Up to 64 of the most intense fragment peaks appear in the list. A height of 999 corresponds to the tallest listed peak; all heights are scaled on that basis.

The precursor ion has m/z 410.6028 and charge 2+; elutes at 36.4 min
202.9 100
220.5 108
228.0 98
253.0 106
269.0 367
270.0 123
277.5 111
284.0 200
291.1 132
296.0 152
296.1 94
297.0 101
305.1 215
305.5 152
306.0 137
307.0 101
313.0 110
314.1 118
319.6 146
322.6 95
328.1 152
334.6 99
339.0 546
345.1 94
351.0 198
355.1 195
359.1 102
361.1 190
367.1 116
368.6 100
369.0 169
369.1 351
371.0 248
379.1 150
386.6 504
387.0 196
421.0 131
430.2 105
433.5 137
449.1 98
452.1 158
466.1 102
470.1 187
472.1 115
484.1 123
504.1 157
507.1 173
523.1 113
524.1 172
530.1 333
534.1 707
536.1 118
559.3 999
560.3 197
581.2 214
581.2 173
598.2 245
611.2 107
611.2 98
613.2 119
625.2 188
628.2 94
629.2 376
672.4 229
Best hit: no peptide assigned
Observed mass: 819.191 Da

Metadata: Taxon: Homo sapiens. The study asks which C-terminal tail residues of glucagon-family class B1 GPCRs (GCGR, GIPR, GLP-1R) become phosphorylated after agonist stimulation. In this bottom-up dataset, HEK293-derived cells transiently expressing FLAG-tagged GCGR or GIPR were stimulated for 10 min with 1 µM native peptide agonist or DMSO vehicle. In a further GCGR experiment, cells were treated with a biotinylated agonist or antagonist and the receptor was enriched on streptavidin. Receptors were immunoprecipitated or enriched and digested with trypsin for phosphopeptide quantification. Digested with trypsin. Low-resolution MS/MS; allow 0.5 m/z on fragment masses.